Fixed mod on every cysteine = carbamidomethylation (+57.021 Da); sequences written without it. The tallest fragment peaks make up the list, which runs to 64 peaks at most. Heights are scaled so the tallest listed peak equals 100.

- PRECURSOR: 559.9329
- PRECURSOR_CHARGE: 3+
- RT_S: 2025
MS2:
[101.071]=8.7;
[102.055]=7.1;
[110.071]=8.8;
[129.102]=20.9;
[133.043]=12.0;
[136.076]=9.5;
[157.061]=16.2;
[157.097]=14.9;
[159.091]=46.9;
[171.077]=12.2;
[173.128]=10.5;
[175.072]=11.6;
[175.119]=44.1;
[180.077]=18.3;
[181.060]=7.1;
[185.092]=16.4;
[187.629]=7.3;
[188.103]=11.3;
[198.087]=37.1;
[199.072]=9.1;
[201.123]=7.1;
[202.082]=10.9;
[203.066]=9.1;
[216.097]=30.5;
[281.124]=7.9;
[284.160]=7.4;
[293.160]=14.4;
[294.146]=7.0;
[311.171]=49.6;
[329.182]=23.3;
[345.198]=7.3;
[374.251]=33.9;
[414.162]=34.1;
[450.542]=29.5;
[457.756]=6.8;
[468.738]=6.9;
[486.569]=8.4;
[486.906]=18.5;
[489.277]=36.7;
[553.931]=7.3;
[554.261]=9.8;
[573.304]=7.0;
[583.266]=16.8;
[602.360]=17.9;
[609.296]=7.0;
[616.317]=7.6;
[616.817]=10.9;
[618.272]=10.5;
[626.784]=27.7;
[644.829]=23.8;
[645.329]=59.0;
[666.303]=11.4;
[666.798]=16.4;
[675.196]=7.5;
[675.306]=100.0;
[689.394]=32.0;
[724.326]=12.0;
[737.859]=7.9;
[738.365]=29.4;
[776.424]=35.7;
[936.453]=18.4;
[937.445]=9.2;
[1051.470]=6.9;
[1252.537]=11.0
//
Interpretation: QSIPSNDCSSLDAKR (0.99)
Matched intensity: 67%; Backbone bonds with an ion: 12 of 14; From protein: Targeting protein for Xklp2 (Tpx2, A2APB8); Protein's organism: Mus musculus; Stretches of unproven order: Q1-S2, A13-K14
Fragment assignments:
- 101.071: a1+
- 133.043: imm. C(cam)
- 157.061: int SS-H2O
- 157.097: int PS-CO
- 173.128: int SI-CO
- 175.072: int SS
- 175.119: y1+
- 185.092: int PS
- 187.629: y3++
- 188.103: a2+
- 198.087: b2-H2O+
- 199.072: b2-NH3+
- 201.123: int SI
- 202.082: int SN
- 216.097: b2+
- 311.171: b3-H2O+
- 329.182: b3+
- 345.198: y6++
- 374.251: y3+
- 414.162: int PSND
- 450.542: y12+++
- 489.277: y4+
- 553.931: p-H2O+++
- 554.261: p-NH3+++
- 583.266: y10++
- 602.360: y5+
- 609.296: b6-H2O+
- 618.272: y11-NH3++
- 626.784: y11++
- 666.303: y12-H2O++
- 666.798: y12-NH3++
- 675.306: y12++
- 689.394: y6+
- 724.326: b7-H2O+
- 776.424: y7+
- 936.453: y8+
- 1051.470: y9+

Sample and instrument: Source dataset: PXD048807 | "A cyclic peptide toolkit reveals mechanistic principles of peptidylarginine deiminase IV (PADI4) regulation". Organism: Mus musculus. Sample details: strain: E14 mouse embryonic stem cells; material: cell lysate; genotype: stable expression of human PADI4; extract: cyclic peptide pull-down. The digesting enzyme was trypsin. Setup: Q Exactive, HCD.